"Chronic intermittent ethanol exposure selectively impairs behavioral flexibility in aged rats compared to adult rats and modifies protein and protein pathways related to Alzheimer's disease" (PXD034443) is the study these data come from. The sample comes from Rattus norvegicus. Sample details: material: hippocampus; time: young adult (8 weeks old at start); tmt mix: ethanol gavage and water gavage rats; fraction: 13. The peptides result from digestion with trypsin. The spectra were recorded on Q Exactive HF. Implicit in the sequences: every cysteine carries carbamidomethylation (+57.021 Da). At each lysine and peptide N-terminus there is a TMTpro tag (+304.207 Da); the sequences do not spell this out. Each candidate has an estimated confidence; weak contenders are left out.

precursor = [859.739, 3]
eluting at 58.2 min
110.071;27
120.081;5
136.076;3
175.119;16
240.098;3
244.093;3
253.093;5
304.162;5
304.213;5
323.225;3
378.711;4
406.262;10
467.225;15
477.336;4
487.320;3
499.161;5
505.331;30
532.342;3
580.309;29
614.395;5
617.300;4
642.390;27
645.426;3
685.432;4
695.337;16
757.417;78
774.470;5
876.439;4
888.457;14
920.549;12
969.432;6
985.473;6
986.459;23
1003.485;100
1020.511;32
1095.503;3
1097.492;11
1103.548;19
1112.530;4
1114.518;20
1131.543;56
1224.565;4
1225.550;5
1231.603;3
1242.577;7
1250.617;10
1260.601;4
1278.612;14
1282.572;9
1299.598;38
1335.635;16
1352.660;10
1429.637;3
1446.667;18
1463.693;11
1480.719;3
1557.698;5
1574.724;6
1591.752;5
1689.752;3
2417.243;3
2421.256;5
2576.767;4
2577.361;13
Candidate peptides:
1) TVHDMDQFGQQQYDIYER | almost certain, 99%
Molecular formula: C106[13C]7H166N28[15N]2O37S
Theoretical neutral mass: 2576.1926 Da
Protein's organism: Rattus norvegicus
Precursor neutral mass: 2576.195 Da
Ions assigned:
110.071;27 Imm-H
120.081;5 Imm-F
136.076;3 Imm-Y
175.119;16 y1
240.098;3 ?
244.093;3 int(DQ)
253.093;5 int(HD)
304.162;5 y2
304.213;5 ?
323.225;3 ?
378.711;4 ?
406.262;10 b1
467.225;15 y3
477.336;4 a2
487.320;3 b2-18
499.161;5 int(HDMD)
505.331;30 b2
532.342;3 ?
580.309;29 y4
614.395;5 a3
617.300;4 ?
642.390;27 b3
645.426;3 ?
685.432;4 ?
695.337;16 y5
757.417;78 b4
774.470;5 ?
876.439;4 ?
888.457;14 b5
920.549;12 ?
969.432;6 y7-17
985.473;6 b6-18
986.459;23 y7
1003.485;100 b6
1020.511;32 ?
1095.503;3 ?
1097.492;11 y8-17
1103.548;19 a7
1112.530;4 ?
1114.518;20 y8
1131.543;56 b7
1224.565;4 y9-18
1225.550;5 y9-17
1231.603;3 ?
1242.577;7 y9
1250.617;10 a8
1260.601;4 b8-18
1278.612;14 b8
1282.572;9 y10-17
1299.598;38 y10
1335.635;16 b9
1352.660;10 ?
1429.637;3 y11-17
1446.667;18 y11
1463.693;11 b10
1480.719;3 ?
1557.698;5 y12-17
1574.724;6 y12
1591.752;5 b11
1689.752;3 y13
2417.243;3 ?
2421.256;5 ?
2576.767;4 ?
2577.361;13 ?